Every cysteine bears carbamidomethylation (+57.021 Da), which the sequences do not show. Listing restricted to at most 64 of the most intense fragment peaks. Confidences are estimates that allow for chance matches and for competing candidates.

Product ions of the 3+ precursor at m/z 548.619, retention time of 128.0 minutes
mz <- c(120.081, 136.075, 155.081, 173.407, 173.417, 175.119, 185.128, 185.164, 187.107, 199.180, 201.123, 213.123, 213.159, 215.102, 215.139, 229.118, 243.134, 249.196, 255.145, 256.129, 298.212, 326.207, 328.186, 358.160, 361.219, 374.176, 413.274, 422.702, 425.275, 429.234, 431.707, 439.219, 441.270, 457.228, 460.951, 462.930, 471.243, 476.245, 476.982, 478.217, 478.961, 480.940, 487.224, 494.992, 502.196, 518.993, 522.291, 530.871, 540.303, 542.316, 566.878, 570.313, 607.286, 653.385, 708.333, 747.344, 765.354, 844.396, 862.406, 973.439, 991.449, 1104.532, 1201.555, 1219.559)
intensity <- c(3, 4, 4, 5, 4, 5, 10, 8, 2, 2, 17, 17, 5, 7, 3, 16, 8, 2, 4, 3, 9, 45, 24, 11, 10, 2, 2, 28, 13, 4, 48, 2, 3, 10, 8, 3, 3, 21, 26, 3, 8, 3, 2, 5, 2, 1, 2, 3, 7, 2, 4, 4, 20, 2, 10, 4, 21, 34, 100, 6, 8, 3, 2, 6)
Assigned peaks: 175.119 is y1, 361.219 is y3, 476.245 is y4, 607.286 is y5, 708.333 is y6, 765.354 is y7, 862.406 is y8, 431.707 is y8(2+), 991.449 is y9, 1104.532 is y10, 1219.559 is y11, 213.123 is b2, 326.207 is b3, 425.275 is b4, 540.303 is b5, 653.385 is b6, 747.344 is y7-18, 374.176 is y7-18(2+), 844.396 is y8-18, 422.702 is y8-18(2+), 973.439 is y9-18, 487.224 is y9-18(2+), 1201.555 is y11-18, 522.291 is b5-18, 185.128 is a2, 298.212 is a3, 155.081 is PG internal, 185.164 is LV-28 internal, 187.107 is SV internal, 201.123 is DL-28 internal, 213.159 is LV internal, 215.102 is VD internal, 215.139 is LE-28 internal, 229.118 is DL internal, 243.134 is LE internal, 256.129 is PGT internal, 328.186 is LVD internal, 358.160 is DLE internal, 441.270 is ILVD internal, 457.228 is VDLE internal, 502.196 is PGTMD internal
Rank 1: [+27.9949]-AILVDLEPGTMDSVR
Confidence in the match: 90%
Mods: formylation on the N-terminus
Elemental formula: C70H118N18O25S
Calculated monoisotopic mass: 1642.8236 Da
Intensity explained: 84%
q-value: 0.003
Neutral mass: 1642.835 Da

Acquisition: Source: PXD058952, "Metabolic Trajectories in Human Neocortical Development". This one is from Homo sapiens. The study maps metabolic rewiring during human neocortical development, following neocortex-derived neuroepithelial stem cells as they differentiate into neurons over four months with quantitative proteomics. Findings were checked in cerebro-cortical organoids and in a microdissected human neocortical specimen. Digestion protease: trypsin. The peptide ions were fragmented by HCD; the mass spectrometer was Orbitrap Fusion.